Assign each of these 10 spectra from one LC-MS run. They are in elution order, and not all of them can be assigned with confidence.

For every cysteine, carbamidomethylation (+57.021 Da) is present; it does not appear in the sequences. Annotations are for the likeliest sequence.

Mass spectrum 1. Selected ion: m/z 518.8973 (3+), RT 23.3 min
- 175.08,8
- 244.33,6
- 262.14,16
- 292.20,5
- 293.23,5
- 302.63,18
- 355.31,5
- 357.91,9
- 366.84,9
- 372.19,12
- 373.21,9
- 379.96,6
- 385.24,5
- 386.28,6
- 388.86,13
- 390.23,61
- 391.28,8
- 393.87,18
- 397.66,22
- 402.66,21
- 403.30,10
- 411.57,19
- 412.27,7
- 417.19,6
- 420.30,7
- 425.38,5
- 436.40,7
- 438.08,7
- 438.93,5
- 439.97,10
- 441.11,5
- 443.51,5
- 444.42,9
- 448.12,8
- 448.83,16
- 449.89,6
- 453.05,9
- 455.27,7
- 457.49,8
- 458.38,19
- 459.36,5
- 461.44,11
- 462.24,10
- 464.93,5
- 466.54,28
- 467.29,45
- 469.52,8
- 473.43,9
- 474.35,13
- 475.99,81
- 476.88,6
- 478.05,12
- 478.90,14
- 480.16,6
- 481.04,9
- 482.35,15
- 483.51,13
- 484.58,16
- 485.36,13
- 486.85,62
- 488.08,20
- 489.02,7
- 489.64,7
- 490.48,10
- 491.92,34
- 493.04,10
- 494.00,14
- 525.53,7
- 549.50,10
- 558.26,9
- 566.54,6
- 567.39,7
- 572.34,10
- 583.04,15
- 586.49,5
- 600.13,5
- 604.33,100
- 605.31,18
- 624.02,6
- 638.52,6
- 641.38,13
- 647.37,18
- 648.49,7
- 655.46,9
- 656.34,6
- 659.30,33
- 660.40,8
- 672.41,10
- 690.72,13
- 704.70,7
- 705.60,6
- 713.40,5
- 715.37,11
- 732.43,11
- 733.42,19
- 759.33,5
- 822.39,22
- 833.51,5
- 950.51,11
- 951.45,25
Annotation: 175.08 [y1], 262.14 [y2], 390.23 [y3], 604.33 [y5], 302.63 [y5++], 733.42 [y6], 448.83 [y7++], 491.92 [y8++], 386.28 [b3], 572.34 [b5], 659.30 [b6], 822.39 [b7], 951.45 [b8], 475.99 [b8++], 647.37 [b11++], 690.72 [b12++], 372.19 [y3-H2O], 467.29 [b8-H2O++], 391.28 [y3 isotope], 605.31 [y5 isotope], 660.40 [b6 isotope]
Possible sequences:
- NRDEGSYQ(deam)VDQSR, probability 0.95
Monoisotopic mass: 1553.6706 Da | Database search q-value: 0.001 | Measured neutral mass: 1553.670 Da

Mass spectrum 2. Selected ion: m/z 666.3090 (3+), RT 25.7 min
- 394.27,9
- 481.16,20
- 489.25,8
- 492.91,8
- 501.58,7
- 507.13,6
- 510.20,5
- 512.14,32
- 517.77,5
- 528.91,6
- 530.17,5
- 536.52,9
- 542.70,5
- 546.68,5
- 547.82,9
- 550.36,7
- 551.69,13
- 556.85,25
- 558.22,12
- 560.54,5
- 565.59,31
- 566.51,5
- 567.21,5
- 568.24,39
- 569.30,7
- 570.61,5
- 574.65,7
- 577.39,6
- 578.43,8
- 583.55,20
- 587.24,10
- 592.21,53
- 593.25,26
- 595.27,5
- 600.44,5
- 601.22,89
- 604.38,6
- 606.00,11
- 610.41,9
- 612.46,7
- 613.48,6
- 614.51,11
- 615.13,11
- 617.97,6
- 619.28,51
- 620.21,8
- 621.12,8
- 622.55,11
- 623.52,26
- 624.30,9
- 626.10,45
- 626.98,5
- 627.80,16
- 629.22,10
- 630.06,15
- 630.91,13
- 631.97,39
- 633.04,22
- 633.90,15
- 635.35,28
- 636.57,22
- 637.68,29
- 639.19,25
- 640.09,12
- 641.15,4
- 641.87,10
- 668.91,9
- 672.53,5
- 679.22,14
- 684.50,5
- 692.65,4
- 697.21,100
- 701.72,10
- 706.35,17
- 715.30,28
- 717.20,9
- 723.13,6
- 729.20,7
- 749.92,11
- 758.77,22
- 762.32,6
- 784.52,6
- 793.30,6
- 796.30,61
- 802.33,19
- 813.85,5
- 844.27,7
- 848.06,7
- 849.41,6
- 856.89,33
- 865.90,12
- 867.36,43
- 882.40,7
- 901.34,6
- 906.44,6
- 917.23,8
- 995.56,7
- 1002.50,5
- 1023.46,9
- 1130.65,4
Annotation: none made
Possible sequences: no peptide assigned
Measured neutral mass: 1995.905 Da

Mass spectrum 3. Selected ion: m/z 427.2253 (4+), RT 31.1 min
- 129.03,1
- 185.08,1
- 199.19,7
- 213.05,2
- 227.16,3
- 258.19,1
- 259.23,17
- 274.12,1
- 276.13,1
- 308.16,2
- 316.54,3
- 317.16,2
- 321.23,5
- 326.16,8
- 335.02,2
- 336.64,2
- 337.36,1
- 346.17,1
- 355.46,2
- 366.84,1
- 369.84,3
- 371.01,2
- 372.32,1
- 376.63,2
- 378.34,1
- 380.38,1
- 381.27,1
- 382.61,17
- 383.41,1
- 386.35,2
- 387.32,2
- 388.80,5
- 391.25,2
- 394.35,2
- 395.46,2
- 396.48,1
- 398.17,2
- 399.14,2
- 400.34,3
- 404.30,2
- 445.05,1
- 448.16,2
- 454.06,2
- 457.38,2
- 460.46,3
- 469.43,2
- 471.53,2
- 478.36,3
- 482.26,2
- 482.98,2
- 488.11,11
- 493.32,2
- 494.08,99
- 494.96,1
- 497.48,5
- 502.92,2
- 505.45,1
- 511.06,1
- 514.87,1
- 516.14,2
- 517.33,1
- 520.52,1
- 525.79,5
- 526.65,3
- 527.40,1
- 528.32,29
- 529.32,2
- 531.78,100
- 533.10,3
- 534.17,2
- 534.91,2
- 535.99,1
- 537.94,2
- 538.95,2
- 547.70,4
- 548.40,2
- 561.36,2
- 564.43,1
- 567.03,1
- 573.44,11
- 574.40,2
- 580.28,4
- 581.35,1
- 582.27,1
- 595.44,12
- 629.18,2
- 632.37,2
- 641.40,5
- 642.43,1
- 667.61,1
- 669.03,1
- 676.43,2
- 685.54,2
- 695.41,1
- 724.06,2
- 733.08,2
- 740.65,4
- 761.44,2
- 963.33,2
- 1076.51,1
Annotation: 460.46 [y8++], 573.44 [y10++], 382.61 [y10+++], 676.43 [y12++], 740.65 [y13++], 494.08 [y13+++], 531.78 [y14+++], 227.16 [b2], 561.36 [b5], 595.44 [b11++], 488.11 [y13-H2O+++], 641.40 [b6-NH3], 199.19 [a2], 259.23 [y4++ or y2-NH3], 642.43 [b6-NH3 isotope]
Possible sequences:
- LIQS(-h2o)HPESAEDLKEK, probability 0.75
- LIQSHPE(-h2o)SAEDLKEK, probability 0.10
Measured neutral mass: 1704.872 Da

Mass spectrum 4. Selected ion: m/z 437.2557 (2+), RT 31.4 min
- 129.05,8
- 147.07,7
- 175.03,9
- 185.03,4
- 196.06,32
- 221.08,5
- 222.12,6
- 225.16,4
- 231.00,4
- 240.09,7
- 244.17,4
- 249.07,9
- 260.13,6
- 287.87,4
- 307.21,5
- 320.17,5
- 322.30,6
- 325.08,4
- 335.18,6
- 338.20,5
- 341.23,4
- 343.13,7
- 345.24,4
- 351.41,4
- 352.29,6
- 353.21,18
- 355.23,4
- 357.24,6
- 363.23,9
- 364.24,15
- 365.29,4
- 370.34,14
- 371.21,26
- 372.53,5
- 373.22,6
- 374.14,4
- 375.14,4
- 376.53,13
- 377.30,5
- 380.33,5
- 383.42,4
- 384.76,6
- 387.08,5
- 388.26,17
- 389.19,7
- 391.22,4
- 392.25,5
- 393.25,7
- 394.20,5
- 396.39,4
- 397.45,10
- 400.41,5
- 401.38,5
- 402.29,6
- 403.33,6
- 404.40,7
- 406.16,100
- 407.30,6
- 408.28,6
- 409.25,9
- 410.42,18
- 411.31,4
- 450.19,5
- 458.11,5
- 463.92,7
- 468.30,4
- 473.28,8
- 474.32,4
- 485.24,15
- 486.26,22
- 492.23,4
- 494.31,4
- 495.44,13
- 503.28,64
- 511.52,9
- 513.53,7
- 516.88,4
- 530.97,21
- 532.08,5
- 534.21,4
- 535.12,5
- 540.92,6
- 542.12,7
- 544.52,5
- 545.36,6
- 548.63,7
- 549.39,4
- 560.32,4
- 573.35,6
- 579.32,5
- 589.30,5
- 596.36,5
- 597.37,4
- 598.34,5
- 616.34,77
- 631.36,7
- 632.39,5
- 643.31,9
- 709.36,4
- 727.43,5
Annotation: 147.07 [y1], 260.13 [y2], 388.26 [y3], 503.28 [y4], 616.34 [y5], 371.21 [b3], 486.26 [b4], 129.05 [y1-H2O], 370.34 [y3-H2O], 485.24 [y4-H2O], 598.34 [y5-H2O], 240.09 [b2-H2O], 353.21 [b3-H2O], 709.36 [b6-H2O]
Possible sequences:
- (fo)-TKIDQLK, probability 0.75
- EKLDQLK, probability 0.10
Measured neutral mass: 872.497 Da

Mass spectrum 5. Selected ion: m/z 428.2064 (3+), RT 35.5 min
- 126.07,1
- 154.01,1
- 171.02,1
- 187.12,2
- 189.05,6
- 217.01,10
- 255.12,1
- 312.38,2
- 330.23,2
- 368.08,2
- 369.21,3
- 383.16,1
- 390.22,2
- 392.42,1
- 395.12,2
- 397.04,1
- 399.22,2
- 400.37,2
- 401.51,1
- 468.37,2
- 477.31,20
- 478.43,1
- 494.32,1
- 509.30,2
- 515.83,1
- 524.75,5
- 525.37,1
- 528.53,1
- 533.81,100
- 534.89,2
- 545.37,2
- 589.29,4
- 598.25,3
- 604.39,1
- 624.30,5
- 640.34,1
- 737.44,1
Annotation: 624.30 [y5], 737.44 [y6], 369.21 [y6++], 533.81 [y9++], 598.25 [y10++], 217.01 [b2], 468.37 [y8-H2O++], 524.75 [y9-H2O++], 589.29 [y10-H2O++], 189.05 [a2], 477.31 [y8++ or b9-H2O++]
Possible sequences:
- SELDTIDS(-h2o)QHR, probability 0.85
Monoisotopic mass: 1281.5949 Da | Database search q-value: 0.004 | Measured neutral mass: 1281.597 Da

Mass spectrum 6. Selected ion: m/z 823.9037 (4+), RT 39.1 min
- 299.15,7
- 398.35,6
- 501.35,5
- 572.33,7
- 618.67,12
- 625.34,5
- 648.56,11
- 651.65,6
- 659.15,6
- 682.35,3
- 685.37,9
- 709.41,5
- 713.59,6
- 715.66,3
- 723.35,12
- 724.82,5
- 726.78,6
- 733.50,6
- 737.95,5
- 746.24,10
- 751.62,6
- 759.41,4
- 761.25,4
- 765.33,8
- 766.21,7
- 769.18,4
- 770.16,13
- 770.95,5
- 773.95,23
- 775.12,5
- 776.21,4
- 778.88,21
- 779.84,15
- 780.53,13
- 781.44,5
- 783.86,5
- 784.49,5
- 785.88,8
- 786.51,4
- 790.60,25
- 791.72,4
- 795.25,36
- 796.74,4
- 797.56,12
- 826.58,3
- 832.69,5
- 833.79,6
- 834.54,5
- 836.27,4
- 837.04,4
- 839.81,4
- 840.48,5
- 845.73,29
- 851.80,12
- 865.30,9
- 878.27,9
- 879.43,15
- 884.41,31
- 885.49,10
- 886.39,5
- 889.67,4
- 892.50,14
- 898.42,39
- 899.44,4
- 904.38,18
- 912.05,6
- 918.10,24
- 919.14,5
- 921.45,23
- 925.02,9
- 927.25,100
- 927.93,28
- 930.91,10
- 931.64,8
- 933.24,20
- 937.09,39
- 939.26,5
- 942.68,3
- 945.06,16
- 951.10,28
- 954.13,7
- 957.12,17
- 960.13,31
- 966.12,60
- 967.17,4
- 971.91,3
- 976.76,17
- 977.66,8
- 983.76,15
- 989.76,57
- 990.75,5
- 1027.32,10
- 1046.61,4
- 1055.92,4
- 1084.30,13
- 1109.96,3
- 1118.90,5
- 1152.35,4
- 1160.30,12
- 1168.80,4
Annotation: 501.35 [y4], 572.33 [y5], 685.37 [y6], 942.68 [y8], 648.56 [y12++], 770.16 [y14++], 898.42 [y16++], 927.25 [y17++], 618.67 [y17+++], 976.76 [y18++], 1084.30 [y21++], 785.88 [y23+++], 966.12 [y29+++], 989.76 [y30+++], 398.35 [b5], 723.35 [b8], 878.27 [b20++], 921.45 [b21++], 918.10 [y17-H2O++], 625.34 [b8-H3PO4], 682.35 [b9-H3PO4], 840.48 [b11-H3PO4], 1027.32 [y19++ or y31+++]
Possible sequences:
- VGGLAS(ph)GTGSATSGGTVGEQSRPGAQEQLATKPR, probability 0.30
- VGGLASGTGSATS(ph)GGTVGEQSRPGAQEQLATKPR, probability 0.25
- VGGLASGTGS(ph)ATSGGTVGEQSRPGAQEQLATKPR, probability 0.20
- VGGLASGTGSAT(ph)SGGTVGEQSRPGAQEQLATKPR, probability 0.15
Measured neutral mass: 3291.586 Da

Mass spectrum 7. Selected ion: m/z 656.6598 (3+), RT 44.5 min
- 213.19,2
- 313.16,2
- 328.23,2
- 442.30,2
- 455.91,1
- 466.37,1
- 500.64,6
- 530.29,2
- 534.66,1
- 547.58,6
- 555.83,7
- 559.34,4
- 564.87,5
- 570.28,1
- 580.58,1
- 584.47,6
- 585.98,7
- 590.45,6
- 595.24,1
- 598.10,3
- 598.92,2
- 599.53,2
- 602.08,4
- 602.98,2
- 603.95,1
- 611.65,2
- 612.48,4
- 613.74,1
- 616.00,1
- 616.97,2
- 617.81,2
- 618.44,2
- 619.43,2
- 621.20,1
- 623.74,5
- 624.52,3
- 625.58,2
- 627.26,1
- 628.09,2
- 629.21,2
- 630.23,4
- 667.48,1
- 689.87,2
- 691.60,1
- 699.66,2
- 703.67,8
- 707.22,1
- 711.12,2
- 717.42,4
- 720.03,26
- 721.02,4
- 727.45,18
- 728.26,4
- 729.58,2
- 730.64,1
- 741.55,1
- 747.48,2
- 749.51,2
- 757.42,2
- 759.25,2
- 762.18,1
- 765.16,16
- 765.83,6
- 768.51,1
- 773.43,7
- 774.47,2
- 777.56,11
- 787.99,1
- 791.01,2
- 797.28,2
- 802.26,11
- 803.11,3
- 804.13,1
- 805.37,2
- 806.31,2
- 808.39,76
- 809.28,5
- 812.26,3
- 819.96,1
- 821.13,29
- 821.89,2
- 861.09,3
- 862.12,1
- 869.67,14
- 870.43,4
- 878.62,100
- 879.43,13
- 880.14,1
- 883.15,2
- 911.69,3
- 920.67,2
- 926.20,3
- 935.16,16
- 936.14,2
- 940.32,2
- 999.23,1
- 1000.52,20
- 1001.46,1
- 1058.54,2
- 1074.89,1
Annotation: none made
Possible sequences: not identified
Measured neutral mass: 1966.958 Da

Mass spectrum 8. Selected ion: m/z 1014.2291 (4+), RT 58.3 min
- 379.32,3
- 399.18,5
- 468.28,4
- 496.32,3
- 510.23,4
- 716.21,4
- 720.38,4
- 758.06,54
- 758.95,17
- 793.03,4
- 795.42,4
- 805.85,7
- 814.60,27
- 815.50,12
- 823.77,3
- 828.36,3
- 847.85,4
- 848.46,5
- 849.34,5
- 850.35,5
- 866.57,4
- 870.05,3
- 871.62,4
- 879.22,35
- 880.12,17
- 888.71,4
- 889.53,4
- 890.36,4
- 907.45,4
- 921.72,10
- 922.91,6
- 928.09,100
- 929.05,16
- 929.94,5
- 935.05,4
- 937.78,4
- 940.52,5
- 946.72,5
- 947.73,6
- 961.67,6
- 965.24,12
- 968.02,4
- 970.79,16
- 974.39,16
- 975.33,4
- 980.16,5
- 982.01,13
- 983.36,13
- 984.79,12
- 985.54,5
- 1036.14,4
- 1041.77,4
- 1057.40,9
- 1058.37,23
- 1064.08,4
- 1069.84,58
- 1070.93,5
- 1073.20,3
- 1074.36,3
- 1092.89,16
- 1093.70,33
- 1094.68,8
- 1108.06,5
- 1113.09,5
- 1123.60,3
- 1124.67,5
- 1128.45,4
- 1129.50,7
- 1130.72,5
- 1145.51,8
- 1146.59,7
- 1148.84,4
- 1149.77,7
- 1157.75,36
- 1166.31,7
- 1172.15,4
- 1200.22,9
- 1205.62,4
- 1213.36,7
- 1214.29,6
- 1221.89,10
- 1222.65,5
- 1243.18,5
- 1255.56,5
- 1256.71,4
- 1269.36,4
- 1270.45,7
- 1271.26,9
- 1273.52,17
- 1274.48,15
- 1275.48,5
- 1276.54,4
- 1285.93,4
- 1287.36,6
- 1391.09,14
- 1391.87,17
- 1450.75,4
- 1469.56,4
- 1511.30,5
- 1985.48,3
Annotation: 758.06 [y14++], 879.22 [y16++], 1092.89 [y20++], 1285.93 [y24++], 1391.09 [y26++], 848.46 [b7], 1074.36 [b9], 1145.51 [b10], 1273.52 [b11], 970.79 [b18++], 921.72 [y26-H2O+++], 1255.56 [b11-H2O], 814.60 [y15++ or y23+++], 1057.40 [b9-NH3 or y19++], 1146.59 [b10 isotope], 1256.71 [b11-H2O isotope], 1274.48 [b11 isotope]
Possible sequences:
- EAQETCEPEAQPLEQGAAEEVELPGTEERPVLSSQSK selected as M+1, probability 0.60
- EAQETCEPEAQPLEQGAAEEVELPGTEERPVLSSQ(deam)SK, probability 0.15
Measured neutral mass: 4052.887 Da (M+1 peak)

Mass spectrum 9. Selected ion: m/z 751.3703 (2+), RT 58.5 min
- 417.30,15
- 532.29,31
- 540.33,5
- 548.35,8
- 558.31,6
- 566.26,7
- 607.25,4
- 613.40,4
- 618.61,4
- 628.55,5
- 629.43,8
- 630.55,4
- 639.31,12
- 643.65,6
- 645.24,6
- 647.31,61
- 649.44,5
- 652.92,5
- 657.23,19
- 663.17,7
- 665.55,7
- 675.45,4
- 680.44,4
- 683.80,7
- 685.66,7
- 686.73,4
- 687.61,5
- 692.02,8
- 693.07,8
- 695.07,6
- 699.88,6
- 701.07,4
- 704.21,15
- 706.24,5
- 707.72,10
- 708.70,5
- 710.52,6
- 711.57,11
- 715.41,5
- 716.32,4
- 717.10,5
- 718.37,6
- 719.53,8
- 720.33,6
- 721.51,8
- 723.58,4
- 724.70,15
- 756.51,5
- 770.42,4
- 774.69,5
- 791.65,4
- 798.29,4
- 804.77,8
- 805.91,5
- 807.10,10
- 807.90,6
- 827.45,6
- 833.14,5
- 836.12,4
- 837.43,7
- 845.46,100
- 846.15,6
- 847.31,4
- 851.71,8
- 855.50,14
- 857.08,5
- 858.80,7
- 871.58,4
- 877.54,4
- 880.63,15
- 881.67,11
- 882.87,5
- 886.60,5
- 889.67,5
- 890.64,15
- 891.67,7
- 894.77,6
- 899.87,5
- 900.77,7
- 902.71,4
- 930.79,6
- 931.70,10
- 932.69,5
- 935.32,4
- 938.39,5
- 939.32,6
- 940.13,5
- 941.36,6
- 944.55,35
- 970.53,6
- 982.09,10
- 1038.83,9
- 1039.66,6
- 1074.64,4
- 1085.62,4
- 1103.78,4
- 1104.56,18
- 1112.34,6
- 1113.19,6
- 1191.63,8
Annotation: 417.30 [y3], 532.29 [y4], 647.31 [y5], 845.46 [y7], 944.55 [y8], 1104.56 [y9], 1191.63 [y10], 558.31 [b5], 657.23 [b6], 855.50 [b8], 970.53 [b9], 540.33 [b5-H2O], 639.31 [b6-H2O], 837.43 [b8-H2O]
Possible sequences:
- S(-h2o)QLSCVVVDDIER, probability 0.75
- SQLS(-h2o)CVVVDDIER, probability 0.10
Measured neutral mass: 1500.726 Da

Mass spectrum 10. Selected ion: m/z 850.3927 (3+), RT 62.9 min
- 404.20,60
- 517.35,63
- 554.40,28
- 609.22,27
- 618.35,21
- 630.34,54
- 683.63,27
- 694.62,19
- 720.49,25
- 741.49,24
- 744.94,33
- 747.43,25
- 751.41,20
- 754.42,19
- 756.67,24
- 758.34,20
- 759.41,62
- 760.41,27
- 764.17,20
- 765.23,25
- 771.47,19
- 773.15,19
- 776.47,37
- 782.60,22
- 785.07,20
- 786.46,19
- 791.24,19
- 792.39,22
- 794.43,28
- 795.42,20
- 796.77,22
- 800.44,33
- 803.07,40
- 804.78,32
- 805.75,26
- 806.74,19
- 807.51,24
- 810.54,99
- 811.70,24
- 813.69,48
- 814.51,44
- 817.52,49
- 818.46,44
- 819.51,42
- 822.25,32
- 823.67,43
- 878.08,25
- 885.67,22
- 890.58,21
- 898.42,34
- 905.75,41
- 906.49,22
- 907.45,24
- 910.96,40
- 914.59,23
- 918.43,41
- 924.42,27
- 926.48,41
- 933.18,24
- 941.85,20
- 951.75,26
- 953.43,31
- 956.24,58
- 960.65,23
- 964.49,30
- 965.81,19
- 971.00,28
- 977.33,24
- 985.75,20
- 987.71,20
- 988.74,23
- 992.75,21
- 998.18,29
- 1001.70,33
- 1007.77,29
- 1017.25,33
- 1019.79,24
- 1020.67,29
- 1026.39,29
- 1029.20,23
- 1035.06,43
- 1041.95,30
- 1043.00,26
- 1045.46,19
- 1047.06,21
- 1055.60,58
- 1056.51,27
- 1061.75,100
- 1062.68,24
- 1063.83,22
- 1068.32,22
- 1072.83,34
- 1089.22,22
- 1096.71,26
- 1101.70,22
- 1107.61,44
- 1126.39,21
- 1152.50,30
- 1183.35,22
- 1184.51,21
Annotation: 404.20 [y3], 517.35 [y4], 630.34 [y5], 759.41 [y6], 906.49 [y7], 1107.61 [y9], 683.63 [y11++], 998.18 [y16++], 1183.35 [y19++], 926.48 [b8], 1055.60 [b9], 960.65 [b16++], 1017.25 [b17++], 760.41 [y6 isotope], 1056.51 [b9 isotope]
Possible sequences:
- IAQLEEELEEEQ(deam)SNM(ox)ELLNDR, probability 0.55
- IAQLEEELEEEQSNM(ox)ELLNDR selected as M+1, probability 0.35
- IAQ(deam)LEEELEEEQSNM(ox)ELLNDR, probability 0.05
Measured neutral mass: 2548.156 Da

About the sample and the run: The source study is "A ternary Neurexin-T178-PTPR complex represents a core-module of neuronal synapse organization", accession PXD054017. Species in the dataset: Mus musculus and Rattus norvegicus. The sample: material: brain membrane fraction; treatment: affinity purification with anti-TAFA1; method: Orbitrap Elite, CID top10. Digestion of the proteins employed trypsin. These are CID spectra. Fragment tolerance: 0.5 m/z.